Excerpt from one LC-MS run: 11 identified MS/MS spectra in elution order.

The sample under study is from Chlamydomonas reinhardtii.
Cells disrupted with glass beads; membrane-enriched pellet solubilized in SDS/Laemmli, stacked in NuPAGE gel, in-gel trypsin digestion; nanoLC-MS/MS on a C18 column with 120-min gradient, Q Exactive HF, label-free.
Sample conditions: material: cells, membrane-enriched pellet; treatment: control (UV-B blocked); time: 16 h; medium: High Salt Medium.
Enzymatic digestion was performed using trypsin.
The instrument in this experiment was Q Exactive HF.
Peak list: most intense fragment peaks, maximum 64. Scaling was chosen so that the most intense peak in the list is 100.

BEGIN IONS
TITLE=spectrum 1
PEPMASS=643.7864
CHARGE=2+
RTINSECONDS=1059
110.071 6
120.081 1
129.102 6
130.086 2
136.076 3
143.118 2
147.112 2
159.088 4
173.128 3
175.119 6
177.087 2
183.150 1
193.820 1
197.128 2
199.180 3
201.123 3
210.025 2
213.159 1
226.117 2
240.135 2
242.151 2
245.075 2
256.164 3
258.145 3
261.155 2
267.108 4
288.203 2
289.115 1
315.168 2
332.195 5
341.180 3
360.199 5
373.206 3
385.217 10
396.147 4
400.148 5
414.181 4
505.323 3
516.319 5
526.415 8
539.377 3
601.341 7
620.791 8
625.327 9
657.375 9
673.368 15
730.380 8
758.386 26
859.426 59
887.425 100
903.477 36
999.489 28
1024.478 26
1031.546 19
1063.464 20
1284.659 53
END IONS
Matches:
1. LRDPFEEHED	0.95
Formula: C55H79N15O21
Share of listed intensity explained: 45%
Protein match: Protein PsbN (psbN, Q06480)
Annotation: 887.425 (b7), 859.426 (a7), 758.386 (b6), 1024.478 (b8), 385.217 (b3), 730.380 (a6), 110.071 (immonium H), 400.148 (y3), 396.147 (int. EEH), 315.168 (b5²⁺), 245.075 (y2-H2O), 120.081 (immonium F)

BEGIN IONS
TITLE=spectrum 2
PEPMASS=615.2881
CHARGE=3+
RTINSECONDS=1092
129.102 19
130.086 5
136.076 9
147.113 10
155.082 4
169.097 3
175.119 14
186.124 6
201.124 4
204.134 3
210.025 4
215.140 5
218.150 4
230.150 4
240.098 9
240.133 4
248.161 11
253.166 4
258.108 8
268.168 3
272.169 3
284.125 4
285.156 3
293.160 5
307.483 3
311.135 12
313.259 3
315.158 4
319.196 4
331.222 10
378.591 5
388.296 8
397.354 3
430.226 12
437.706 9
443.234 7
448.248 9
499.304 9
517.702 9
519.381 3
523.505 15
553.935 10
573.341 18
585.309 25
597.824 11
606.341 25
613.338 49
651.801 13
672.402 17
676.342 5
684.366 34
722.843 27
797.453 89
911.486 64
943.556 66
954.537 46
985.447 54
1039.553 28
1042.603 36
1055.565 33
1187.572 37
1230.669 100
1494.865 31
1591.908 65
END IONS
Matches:
1. EQAAAADAAADAEAAADRR	0.90
Formula: C72H118N26O31
Share of listed intensity explained: 12%
Protein match: Mitochondrial carrier protein (CHLRE_03g200543v5, A0A2K3DZJ4)
Annotation: 1187.572 (y12), 722.843 (y15²⁺), 175.119 (y1), 651.801 (y13²⁺), 430.226 (y8²⁺), 311.135 (b3-H2O), 331.222 (y2), 240.098 (b2-H2O), 258.108 (b2)

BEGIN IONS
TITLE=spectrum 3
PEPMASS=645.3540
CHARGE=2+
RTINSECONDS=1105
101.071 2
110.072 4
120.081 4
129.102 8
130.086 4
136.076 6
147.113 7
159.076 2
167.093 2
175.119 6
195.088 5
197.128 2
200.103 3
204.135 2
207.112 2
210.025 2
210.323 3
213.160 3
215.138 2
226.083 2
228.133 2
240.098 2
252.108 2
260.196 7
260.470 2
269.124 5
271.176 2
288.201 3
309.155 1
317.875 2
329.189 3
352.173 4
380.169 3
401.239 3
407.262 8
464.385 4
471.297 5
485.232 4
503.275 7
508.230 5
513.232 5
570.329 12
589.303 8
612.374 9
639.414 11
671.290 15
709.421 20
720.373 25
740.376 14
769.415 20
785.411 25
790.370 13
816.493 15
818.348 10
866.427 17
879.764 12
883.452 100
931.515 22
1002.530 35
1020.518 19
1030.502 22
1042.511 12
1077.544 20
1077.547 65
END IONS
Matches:
1. IVGHNAQYFLK	0.99
Formula: C61H92N16O15
Share of listed intensity explained: 53%
Protein match: rRNA 2'-O-methyltransferase fibrillarin (CHLRE_02g077300v5, A8IA86)
Annotation: 883.452 (b8), 1077.547 (y9), 720.373 (b7), 1030.502 (b9), 769.415 (y6), 1020.518 (y8), 866.427 (b8-NH3), 570.329 (y4), 407.262 (y3), 129.102 (y1-H2O), 503.275 (b5-H2O), 260.196 (y2), 147.113 (y1), 136.076 (immonium Y), 195.088 (int. GH), 130.086 (y1-NH3), 352.173 (b7-NH3²⁺), 120.081 (immonium F), 110.072 (immonium H), 380.169 (int. GHNA), 200.103 (int. AQ), 213.160 (b2), 167.093 (int. GH-CO), 101.071 (immonium Q), 252.108 (int. HN)

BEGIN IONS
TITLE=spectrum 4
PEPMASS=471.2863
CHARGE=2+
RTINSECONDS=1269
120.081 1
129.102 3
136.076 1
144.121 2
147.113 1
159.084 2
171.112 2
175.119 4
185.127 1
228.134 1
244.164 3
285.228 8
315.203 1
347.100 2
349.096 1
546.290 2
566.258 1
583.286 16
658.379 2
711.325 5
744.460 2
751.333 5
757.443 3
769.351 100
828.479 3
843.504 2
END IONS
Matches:
1. LAVETLAPK	0.90
Formula: C43H76N10O13
Share of listed intensity explained: 10%
Protein match: Putative rRNA methyltransferase (CHLRE_12g529500v5, A0A2K3D4Q6)
Annotation: 828.479 (y8), 129.102 (y1-H2O), 757.443 (y7), 244.164 (y2), 658.379 (y6), 147.113 (y1), 185.127 (b2), 315.203 (y3)

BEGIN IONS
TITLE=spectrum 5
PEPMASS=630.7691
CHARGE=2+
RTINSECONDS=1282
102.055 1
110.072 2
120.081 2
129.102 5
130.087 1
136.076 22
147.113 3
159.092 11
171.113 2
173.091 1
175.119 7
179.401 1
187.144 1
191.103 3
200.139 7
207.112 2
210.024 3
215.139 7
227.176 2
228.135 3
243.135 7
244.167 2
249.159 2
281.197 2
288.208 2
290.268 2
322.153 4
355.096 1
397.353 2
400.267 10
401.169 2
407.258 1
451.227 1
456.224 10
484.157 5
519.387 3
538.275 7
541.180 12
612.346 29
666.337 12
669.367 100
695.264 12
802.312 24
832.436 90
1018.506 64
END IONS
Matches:
1. [Gln->pyro-Glu]-QALYAC[Carbamidomethyl]DHGATA	0.90
Formula: C53H77N15O19S
Share of listed intensity explained: 12%
Protein match: Phosphatase PP2A regulatory subunit A/Splicing factor 3B subunit 1-like HEAT repeat domain-containing protein (CHLRE_11g477300v5, A0A2K3D8G0)
Annotation: 802.312 (y8), 136.076 (immonium Y), 456.224 (y5), 191.103 (y2), 110.072 (immonium H), 173.091 (y2-H2O)

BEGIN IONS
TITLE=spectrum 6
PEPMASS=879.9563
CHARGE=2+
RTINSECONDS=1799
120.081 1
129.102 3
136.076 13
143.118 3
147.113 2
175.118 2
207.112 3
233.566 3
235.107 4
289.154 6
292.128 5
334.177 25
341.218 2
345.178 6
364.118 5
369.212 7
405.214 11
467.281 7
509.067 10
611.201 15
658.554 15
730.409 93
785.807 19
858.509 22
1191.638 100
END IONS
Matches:
1. GIYAYGFEKPSAIQSK	0.90
Formula: C82H123N19O24
Share of listed intensity explained: 78%
Protein match: RNA helicase (CHLRE_06g298650v5, A0A2K3DQS2)
Annotation: 1191.638 (y11), 730.409 (y7), 334.177 (b3), 858.509 (y8), 136.076 (immonium Y), 405.214 (b4), 369.212 (int. PSAI), 345.178 (y3-NH3), 292.128 (int. AYG), 235.107 (int. YA), 207.112 (int. YA-CO), 143.118 (a2), 129.102 (y1-H2O), 147.113 (y1), 120.081 (immonium F)

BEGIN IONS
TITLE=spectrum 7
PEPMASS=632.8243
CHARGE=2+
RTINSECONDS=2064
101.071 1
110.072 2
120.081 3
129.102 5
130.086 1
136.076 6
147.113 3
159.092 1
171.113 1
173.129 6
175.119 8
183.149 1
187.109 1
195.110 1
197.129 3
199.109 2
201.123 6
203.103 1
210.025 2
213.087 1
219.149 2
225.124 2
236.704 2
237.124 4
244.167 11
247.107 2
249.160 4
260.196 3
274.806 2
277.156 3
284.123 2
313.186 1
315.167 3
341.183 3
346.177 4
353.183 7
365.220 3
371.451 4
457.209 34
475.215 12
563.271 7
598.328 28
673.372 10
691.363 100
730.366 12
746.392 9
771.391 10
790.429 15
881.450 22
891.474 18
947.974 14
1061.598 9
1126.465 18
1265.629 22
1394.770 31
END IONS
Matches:
1. [Gln->pyro-Glu]-QYVTVGSGTELK	0.90
Formula: C56H89N13O20
Share of listed intensity explained: 44%
Protein match: Uncharacterized protein (CHLRE_09g416800v5, A8J525)
Annotation: 691.363 (y7), 457.209 (b4-H2O), 891.474 (y9), 790.429 (y8), 475.215 (b4), 201.123 (int. VT), 173.129 (int. VT-CO), 136.076 (immonium Y), 129.102 (y1-H2O), 346.177 (a3), 147.113 (y1), 260.196 (y2), 247.107 (a2), 130.086 (y1-NH3), 101.071 (immonium Q)

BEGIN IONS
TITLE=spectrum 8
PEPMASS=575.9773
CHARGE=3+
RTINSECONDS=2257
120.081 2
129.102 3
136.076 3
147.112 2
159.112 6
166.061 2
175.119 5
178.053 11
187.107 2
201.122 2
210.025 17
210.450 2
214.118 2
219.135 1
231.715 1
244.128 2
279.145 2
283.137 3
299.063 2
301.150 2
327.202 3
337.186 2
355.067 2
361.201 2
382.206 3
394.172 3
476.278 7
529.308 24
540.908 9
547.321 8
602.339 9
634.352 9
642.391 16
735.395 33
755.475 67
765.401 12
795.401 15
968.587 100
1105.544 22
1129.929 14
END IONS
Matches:
1. KVFSEFGPVTSASITR	0.90
Formula: C78H124N20O24
Share of listed intensity explained: 24%
Protein match: Uncharacterized protein (CHLRE_01g038850v5, A0A2K3E781)
Annotation: 735.395 (y7), 529.308 (y5-H2O), 795.401 (b7), 634.352 (y6), 547.321 (y5), 476.278 (y4), 175.119 (y1), 120.081 (immonium F)

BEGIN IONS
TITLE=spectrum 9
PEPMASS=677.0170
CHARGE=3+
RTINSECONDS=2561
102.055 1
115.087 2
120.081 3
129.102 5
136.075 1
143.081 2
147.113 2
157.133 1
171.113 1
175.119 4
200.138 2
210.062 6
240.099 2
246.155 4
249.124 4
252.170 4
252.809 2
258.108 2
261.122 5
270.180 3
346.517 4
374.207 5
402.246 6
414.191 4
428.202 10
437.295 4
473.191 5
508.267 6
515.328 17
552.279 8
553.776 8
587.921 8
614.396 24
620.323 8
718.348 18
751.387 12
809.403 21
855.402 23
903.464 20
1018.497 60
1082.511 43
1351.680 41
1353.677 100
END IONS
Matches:
1. AAEQLAKEGIDC[Carbamidomethyl]EVINLR	0.90
Formula: C85H145N25O30S
Share of listed intensity explained: 26%
Protein match: Pyruvate dehydrogenase E1 component subunit beta (CHLRE_16g677026v5, A8JBC6)
Annotation: 1018.497 (y8), 614.396 (y5), 903.464 (y7), 515.328 (y4), 402.246 (y3), 175.119 (y1), 143.081 (b2), 115.087 (a2), 102.055 (immonium E)

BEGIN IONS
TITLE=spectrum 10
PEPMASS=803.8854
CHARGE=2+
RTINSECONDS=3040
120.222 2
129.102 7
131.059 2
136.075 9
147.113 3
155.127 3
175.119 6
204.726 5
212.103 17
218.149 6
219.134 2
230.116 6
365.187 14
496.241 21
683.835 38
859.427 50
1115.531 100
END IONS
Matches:
1. GTAYVVYEDIYDAK	0.90
Formula: C74H107N15O25
Share of listed intensity explained: 58%
Protein match: Uncharacterized protein (CHLRE_03g158950v5, A8J7F5)
Annotation: 1115.531 (y9), 496.241 (y4), 212.103 (b3-H2O), 136.075 (immonium Y), 129.102 (y1-H2O), 230.116 (b3), 218.149 (y2), 147.113 (y1)

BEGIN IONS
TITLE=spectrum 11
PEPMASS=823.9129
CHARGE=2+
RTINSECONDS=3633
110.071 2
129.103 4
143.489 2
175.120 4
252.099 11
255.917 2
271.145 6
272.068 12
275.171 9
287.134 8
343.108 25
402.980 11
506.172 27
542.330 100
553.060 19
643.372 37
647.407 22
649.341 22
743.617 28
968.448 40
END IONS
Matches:
1. [Gln->pyro-Glu]-QC[Carbamidomethyl]AYSILNATPGIQK	0.90
Formula: C72H115N19O23S
Share of listed intensity explained: 57%
Protein match: Zeta-carotene desaturase (CHLRE_07g314150v5, A8I647)
Annotation: 542.330 (y5), 643.372 (y6), 506.172 (b4), 343.108 (b3), 272.068 (b2), 275.171 (y2), 287.134 (int. NAT), 129.103 (y1-H2O)